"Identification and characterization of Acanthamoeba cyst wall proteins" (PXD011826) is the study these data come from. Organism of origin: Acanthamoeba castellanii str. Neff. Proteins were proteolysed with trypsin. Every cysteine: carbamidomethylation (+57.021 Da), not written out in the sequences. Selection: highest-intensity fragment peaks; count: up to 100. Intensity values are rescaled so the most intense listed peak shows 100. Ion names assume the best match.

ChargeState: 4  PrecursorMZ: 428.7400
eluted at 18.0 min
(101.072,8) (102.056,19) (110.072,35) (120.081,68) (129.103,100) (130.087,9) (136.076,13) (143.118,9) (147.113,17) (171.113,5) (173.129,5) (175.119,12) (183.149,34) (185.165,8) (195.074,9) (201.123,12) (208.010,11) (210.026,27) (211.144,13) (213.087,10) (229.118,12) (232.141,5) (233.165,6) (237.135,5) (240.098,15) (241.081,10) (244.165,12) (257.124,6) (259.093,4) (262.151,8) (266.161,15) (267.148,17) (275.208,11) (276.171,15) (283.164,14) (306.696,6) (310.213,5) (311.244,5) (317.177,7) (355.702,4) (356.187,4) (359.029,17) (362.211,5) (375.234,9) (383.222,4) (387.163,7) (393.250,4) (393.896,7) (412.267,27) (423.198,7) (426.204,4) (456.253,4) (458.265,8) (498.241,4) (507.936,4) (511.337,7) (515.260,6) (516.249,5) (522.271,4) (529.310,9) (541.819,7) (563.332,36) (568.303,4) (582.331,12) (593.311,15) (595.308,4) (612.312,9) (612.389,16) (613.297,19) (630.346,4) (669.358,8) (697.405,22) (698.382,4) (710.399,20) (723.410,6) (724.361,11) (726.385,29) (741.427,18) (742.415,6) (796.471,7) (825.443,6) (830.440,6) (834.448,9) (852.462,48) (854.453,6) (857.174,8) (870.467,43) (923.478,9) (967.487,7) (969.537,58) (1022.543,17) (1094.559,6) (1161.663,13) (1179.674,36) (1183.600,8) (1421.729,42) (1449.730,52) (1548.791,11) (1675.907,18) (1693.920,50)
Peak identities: 101.072 is a1, 102.056 is Imm-E, 110.072 is Imm-H, 120.081 is Imm-F, 129.103 is y1-H2O, 130.087 is y1-NH3, 147.113 is y1, 240.098 is b2-H2O, 241.081 is b2-NH3, 275.208 is y2, 306.696 is y5++, 310.213 is int. PIV, 362.211 is y6-H2O++, 387.163 is b3-H2O, 393.896 is y10+++, 412.267 is y3, 511.337 is y4, 515.260 is b4-H2O, 516.249 is b4-NH3, 541.819 is y9++, 568.303 is int. PIVEE, 612.312 is b5-H2O, 612.389 is y5, 613.297 is b5-NH3, 723.410 is y6-H2O, 726.385 is b6-NH3, 741.427 is y6, 852.462 is y7-H2O, 870.467 is y7, 969.537 is y8, 1161.663 is y10-H2O, 1179.674 is y10, 1183.600 is b10-H2O
Shortlist:
#1 QEFKPIVEETVHKK (prob. 99%)
Mods: none
Formula: C78H126N20O23
Theoretical neutral mass: 1710.9305 Da
Order not shown by the fragments: Q1-K4